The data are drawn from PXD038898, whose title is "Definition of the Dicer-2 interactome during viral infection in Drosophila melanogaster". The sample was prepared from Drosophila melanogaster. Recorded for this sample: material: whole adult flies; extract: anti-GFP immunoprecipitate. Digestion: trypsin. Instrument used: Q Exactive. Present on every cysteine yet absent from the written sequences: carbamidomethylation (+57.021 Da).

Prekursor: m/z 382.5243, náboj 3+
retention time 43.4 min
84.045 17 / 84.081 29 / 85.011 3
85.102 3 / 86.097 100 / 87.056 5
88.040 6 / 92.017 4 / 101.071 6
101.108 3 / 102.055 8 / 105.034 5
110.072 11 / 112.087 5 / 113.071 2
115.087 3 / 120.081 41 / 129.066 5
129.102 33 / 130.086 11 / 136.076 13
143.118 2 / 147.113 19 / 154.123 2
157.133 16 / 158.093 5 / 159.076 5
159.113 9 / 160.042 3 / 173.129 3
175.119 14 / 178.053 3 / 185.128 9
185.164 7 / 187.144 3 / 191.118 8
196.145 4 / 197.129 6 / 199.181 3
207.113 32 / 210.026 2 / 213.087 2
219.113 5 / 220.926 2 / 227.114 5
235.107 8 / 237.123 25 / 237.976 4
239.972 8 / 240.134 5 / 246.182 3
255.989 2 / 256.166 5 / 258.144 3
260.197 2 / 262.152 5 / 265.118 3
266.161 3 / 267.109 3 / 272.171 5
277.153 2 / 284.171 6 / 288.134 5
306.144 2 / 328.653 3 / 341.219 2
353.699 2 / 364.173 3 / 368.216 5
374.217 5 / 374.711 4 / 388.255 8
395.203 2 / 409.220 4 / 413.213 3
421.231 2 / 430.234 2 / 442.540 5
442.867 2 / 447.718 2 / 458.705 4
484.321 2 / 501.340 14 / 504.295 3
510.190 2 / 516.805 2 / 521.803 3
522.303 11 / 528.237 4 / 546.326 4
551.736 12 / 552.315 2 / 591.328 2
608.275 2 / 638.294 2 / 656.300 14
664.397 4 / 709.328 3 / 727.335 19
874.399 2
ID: LASFAGADEHK [confident]
Modifications: none | Calculated monoisotopic mass: 1144.5513 Da | Precursor error: -0.2 ppm | Intensity explained: 60% | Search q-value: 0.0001 | Taxon: Drosophila melanogaster | Observed mass: 1144.551 Da | Residues whose order the peaks leave open: L1-A2, G6-A7
Peak annotations:
84.045: imm. E-H2O
84.081: imm. K-NH3
86.097: imm. L/I
88.040: imm. D
101.071: int. AG-CO
101.108: imm. K
102.055: imm. E
110.072: imm. H
120.081: imm. F
129.066: int. AG
129.102: y1-H2O
130.086: y1-NH3
147.113: y1
157.133: a2
159.076: int. AS
185.128: b2
191.118: int. FA-CO
207.113: y3++
219.113: int. FA
235.107: int. SF
266.161: y2-H2O
267.109: int. EH
284.171: y2
288.134: int. ASF-H2O
306.144: int. ASF
328.653: y6++
364.173: y7++
395.203: y3-H2O
413.213: y3
528.237: y4
638.294: y6-H2O
656.300: y6
709.328: y7-H2O
727.335: y7
874.399: y8